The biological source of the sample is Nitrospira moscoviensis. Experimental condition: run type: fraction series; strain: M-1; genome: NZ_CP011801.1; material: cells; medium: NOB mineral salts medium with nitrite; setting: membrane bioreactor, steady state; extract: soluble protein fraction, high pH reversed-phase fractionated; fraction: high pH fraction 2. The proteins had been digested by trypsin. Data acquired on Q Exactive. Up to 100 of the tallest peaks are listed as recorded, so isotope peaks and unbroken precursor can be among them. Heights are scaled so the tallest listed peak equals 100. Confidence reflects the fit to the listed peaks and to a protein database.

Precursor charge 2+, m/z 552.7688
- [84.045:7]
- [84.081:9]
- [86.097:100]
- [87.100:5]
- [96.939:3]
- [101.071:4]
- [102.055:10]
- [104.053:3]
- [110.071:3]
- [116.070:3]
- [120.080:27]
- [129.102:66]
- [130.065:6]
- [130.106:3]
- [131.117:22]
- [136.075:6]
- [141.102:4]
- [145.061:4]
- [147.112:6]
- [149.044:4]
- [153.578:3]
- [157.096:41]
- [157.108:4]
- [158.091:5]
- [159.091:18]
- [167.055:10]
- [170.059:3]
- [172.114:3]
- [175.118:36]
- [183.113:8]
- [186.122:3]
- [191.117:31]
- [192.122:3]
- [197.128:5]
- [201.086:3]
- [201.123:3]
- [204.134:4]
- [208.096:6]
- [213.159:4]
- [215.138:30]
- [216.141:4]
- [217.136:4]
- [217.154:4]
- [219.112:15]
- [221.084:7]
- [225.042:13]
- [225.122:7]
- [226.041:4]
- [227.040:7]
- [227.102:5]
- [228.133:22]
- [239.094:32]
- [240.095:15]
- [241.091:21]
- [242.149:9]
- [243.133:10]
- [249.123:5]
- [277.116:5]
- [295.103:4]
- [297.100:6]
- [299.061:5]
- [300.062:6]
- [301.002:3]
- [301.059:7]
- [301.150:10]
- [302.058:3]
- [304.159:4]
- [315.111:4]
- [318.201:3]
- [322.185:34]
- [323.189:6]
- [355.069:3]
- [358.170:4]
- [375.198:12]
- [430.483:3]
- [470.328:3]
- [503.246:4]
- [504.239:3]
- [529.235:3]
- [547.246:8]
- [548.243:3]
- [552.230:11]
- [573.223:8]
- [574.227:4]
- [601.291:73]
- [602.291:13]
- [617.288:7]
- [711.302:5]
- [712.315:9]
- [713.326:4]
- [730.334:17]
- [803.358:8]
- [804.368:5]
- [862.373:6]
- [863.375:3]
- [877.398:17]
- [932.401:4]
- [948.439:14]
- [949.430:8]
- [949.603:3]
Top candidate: GVAFEPEAER (0.99)
Modifications: none | Bond coverage: 8 of 9 | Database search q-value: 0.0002 | Protein match: Formate--tetrahydrofolate ligase (fhs, A0A0K2GHY3) | Location: 463-472 | Taxon: Nitrospira moscoviensis | Precursor neutral mass: 1103.523 Da | Residues the ladder does not order: G1-V2
Assigned peaks:
601.291  b6
129.102  a2
157.096  b2
175.118  y1
120.080  immonium F
228.133  b3
877.398  y7
730.334  b7
948.439  y8
602.291  b6+i
375.198  b4
301.150  y5^2
102.055  immonium E
712.315  y6-H2O
84.045  immonium E-H2O
158.091  y1-NH3
304.159  y2
157.108  y1-H2O
358.170  y3-NH3
504.239  b5
130.106  a2+i